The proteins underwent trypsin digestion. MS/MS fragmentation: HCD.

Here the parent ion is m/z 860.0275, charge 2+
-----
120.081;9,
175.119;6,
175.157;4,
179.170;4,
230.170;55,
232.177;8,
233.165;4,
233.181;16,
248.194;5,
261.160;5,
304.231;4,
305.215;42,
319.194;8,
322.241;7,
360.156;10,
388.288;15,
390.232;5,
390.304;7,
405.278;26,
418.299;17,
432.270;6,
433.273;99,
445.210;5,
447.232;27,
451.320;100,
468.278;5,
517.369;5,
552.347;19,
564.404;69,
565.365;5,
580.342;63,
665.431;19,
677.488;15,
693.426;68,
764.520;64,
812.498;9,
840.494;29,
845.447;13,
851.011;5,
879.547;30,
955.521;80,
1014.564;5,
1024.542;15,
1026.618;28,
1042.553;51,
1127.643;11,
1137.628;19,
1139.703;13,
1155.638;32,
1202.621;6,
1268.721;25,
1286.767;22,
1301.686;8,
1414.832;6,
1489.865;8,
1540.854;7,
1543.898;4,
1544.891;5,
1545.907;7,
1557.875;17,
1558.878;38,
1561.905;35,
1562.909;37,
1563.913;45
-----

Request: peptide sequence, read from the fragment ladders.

The precursor is at m/z 860.0275, its charge is 2+, and its neutral mass is 1718.040 Da.

y ladder, read from the C-terminal end, beginning with water plus a proton (19.018):
y1 451.320: +432.302 = K(+304.21)
y2 564.404: +113.084 = L/I
y3 677.488: +113.084 = L/I
y4 764.520: +87.032 = S
y5 879.547: +115.027 = D
y6 1026.618: +147.071 = F
y7 1139.703: +113.085 = L/I
y8 1286.767: +147.064 = F
Gap between the last y ion and the whole peptide (MH+): 432.28 = Q with the terminal +304.21

b-ion ladder, read starting at the N-terminus, from a single proton (1.007):
b1 433.273: +432.266 = Q with the terminal +304.21
b2 580.342: +147.069 = F
b3 693.426: +113.084 = L/I
b4 840.494: +147.068 = F
b5 955.521: +115.027 = D
b6 1042.553: +87.032 = S
b7 1155.638: +113.085 = L/I
b8 1268.721: +113.083 = L/I
Delta (MH+ - H2O - last b): 432.32 = K(+304.21)

The match is (+304.21)-QFLFDSILK(+304.21) (calculated mass 1718.026 Da). Telling L from I takes more than these masses.

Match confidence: good, 90%
Fragment matches:
451.32 → y1+
564.40 → y2+
677.49 → y3+
764.52 → y4+
879.55 → y5+
1026.62 → y6+
1139.70 → y7+
1286.77 → y8+
433.27 → b1+
580.34 → b2+
693.43 → b3+
840.49 → b4+
955.52 → b5+
1042.55 → b6+
1155.64 → b7+
1268.72 → b8+
1024.54 → b6-H2O+
1137.63 → b7-H2O+
405.28 → a1+
552.35 → a2+
665.43 → a3+
812.50 → a4+
1014.56 → a6+
1127.64 → a7+
851.01 → precursor-H2O++
233.17 → internal FL-CO
261.16 → internal FL
120.08 → imm(F)
305.22 → tag ion